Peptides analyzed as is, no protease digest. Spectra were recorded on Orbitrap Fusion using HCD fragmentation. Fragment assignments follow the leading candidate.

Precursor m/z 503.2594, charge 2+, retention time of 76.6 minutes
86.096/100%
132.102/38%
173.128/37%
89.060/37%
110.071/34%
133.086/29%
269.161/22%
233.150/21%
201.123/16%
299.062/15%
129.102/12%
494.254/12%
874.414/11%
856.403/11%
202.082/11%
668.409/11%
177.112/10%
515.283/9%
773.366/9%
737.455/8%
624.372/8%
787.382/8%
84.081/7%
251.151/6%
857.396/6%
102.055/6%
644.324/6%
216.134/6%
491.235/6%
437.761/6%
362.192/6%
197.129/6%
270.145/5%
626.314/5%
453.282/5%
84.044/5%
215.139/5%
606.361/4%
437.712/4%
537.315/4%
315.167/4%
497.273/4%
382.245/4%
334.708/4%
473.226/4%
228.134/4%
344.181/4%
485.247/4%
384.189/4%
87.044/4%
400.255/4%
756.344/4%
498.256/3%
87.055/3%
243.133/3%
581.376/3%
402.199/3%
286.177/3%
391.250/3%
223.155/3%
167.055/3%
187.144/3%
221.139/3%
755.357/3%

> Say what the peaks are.
132.102 -> y1 +L, 233.150 -> y2 +T, 362.192 -> y3 +E, 491.235 -> y4 +E, 201.123 -> b2 +SL, 402.199 -> b4 +SN, 515.283 -> b5 +L, 644.324 -> b6 +E, 773.366 -> b7 +E, 874.414 -> b8 +T, 215.139 -> y2-H2O, 344.181 -> y3-H2O, 473.226 -> y4-H2O, 787.382 -> y7-H2O, 270.145 -> b3-H2O, 384.189 -> b4-H2O, 497.273 -> b5-H2O, 498.256 -> b5-NH3, 626.314 -> b6-H2O, 755.357 -> b7-H2O, 756.344 -> b7-NH3, 856.403 -> b8-H2O, 857.396 -> b8-NH3, 173.128 -> a2, 494.254 -> prec-H2O++, 202.082 -> int SN, 228.134 -> int NL, 243.133 -> int LE, 315.167 -> int LSN, 84.044 -> imm(E-H2O), 86.096 -> imm(L/I), 87.055 -> imm(N), 102.055 -> imm(E)

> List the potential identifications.
SLSNLEETL
How sure: confident
Could also be: none

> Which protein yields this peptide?
Protein O-mannose kinase (POMK, Q9H5K3), residues 156 to 164.

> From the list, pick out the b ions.
b2, b4, b5, b6, b7 and b8.

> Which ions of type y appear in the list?
y1, y2, y3 and y4.